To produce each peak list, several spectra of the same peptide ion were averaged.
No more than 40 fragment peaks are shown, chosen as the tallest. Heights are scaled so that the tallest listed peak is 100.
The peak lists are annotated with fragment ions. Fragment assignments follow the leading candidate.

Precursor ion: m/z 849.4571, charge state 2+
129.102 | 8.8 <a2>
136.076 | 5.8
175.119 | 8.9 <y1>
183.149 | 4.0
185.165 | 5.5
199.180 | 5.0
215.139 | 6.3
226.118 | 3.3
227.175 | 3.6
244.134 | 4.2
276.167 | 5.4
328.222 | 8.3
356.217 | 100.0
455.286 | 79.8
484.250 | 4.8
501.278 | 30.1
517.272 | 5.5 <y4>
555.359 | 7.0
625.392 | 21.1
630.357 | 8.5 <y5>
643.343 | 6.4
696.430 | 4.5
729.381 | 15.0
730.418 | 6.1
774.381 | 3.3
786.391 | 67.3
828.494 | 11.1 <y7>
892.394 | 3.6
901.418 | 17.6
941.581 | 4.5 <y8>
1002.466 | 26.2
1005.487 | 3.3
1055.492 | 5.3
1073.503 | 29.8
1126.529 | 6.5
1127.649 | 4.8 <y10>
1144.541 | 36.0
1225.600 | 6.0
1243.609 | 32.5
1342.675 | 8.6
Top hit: GVDVAEGELVVLENVR 0.90
Calculated mass: 1696.8996 Da | Explained intensity: 8% | Source protein: Phosphoglycerate kinase (pgk, P0A799) | Residues: 98-113 | Residues whose order the peaks leave open: G1-E6, G7-E8, E13-V15

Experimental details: Sample origin: Escherichia coli. Fragmentation used: HCD.